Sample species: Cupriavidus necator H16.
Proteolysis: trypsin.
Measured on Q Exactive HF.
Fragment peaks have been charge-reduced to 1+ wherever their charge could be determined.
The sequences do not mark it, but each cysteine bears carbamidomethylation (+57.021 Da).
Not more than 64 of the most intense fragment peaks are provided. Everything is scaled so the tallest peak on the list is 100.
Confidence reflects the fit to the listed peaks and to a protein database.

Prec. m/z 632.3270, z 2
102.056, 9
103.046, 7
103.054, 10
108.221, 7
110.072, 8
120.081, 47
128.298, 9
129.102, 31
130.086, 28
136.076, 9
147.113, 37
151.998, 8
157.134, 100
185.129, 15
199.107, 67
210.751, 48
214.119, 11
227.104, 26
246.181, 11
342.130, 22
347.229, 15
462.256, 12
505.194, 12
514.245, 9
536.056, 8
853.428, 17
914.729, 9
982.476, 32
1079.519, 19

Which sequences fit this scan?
{"ALPEDYLDTVK": 0.99}

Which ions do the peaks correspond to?
147.113: y(1), 246.181: y(2), 347.229: y(3), 462.256: y(4), 853.428: y(7), 982.476: y(8), 1079.519: y(9), 185.129: b(2), 129.102: y(1)-H2O, 130.086: y(1)-NH3, 157.134: a(2), 199.107: internal PE-CO, 227.104: internal PE, 342.130: internal PED, 505.194: internal PEDY, 102.056: Imm-E, 136.076: Imm-Y

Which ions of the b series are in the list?
b2.

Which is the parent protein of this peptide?
DNA topoisomerase (topB, Q0K5G1), residues 334 to 344.

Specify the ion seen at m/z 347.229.
m/z: 347.229 | Ion: y(3) | Description: the last 3 residues (TVK), charge 1+